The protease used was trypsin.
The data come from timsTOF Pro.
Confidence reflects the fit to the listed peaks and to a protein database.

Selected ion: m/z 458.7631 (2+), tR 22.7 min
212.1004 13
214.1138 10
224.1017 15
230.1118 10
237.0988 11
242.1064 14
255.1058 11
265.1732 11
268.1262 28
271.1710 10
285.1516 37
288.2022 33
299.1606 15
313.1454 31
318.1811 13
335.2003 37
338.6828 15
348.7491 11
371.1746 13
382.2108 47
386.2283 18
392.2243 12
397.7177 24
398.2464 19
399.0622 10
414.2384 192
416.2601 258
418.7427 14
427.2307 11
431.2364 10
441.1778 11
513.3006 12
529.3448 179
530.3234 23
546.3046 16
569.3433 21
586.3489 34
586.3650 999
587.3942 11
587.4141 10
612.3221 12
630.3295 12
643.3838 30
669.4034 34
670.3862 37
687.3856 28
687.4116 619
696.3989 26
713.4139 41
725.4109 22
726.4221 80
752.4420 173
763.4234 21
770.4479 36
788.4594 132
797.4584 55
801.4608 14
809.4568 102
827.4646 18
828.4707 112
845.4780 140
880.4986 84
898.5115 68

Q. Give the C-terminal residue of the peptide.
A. Arginine (R).

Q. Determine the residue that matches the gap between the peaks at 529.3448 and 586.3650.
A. The step is 57.0202; glycine (G) has residue mass 57.0215 and matches it.

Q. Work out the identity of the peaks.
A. 288.2022 y2, 416.2601 y3, 529.3448 y4, 265.1732 y4^2, 586.3650 y5, 687.4116 y6, 788.4594 y7, 845.4780 y8, 230.1118 b3, 398.2464 y3-18, 569.3433 y5-17, 669.4034 y6-18, 670.3862 y6-17, 770.4479 y7-18, 827.4646 y8-18, 414.2384 y8-18^2, 212.1004 b3-18

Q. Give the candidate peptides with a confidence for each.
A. AGTTGLQIR
P(correct): 99%
Not ruled out: n/a

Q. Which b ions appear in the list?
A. b3.

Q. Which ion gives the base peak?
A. Assignment for m/z 586.3650: y5, i.e. the last 5 residues (GLQIR), charge 1+.

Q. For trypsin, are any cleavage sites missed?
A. Missed sites: 0.

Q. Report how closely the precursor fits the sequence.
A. The error is -2.3 ppm relative to the theoretical m/z of 458.7642.